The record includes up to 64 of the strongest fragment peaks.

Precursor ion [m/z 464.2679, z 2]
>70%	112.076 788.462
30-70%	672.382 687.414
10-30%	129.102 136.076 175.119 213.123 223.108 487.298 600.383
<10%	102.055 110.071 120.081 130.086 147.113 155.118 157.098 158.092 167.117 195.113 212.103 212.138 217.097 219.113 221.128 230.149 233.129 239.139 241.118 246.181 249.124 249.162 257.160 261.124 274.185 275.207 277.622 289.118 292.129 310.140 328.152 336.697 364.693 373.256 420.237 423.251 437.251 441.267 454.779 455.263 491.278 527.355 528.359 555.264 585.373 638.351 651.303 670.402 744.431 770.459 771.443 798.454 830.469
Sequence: (ac)-PTSLNVVR (99%)
Modified residues: acetylation on the N-terminus
Chemical formula: C40H70N12O13
Calculated mass: 926.5185 Da
Bond coverage: 7 of 7
Organism: Homo sapiens
Neutral mass: 926.521 Da
Order not shown by the fragments: none
Assignments: {"y1+": 175.119, "y2+": 274.185, "y3+": 373.256, "y4+": 487.298, "y5+": 600.383, "y6+": 687.414, "y7+": 788.462, "b2+": 241.118, "b3+": 328.152, "y1-NH3+": 158.092, "y2-NH3+": 257.160, "y7-NH3+": 771.443, "b2-H2O+": 223.108, "b3-H2O+": 310.140, "a1+": 112.076, "a2+": 213.123, "prec-H2O++": 455.263}

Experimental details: The sample was taken from Homo sapiens. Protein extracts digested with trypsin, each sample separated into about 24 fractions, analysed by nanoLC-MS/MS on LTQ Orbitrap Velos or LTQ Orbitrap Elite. The protease used was trypsin. The fragments were produced by HCD.